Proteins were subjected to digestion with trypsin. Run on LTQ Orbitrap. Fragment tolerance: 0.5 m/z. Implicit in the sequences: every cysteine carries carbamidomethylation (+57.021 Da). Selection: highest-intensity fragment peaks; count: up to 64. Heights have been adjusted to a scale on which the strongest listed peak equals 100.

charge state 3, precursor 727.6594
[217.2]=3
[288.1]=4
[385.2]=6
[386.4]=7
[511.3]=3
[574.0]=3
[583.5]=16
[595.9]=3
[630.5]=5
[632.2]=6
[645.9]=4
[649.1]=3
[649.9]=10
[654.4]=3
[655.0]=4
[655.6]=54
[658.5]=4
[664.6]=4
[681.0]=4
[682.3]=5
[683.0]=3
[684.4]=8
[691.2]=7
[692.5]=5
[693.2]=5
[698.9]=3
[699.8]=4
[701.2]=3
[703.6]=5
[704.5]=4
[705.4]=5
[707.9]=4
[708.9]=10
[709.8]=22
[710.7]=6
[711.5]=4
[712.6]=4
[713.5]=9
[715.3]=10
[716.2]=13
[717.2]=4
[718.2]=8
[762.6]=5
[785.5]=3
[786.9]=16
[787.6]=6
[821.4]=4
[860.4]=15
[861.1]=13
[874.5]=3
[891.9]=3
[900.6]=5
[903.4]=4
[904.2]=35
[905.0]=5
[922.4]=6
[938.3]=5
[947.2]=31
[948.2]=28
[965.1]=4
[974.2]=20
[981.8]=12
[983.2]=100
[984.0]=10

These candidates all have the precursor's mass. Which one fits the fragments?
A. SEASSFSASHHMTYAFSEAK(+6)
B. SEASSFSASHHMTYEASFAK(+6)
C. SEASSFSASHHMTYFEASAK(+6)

Best fit: C

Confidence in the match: 99%
Fragment ions: y5 511.3 | y6 658.5 | y7 821.4 | y8 922.4 | y10²⁺ 595.9 | y12²⁺ 707.9 | y14²⁺ 786.9 | y15²⁺ 860.4 | y16²⁺ 904.2 | y17²⁺ 947.2 | y18²⁺ 983.2 | b2 217.2 | b3 288.1 | y18³⁺ or y11-H2O²⁺ 655.6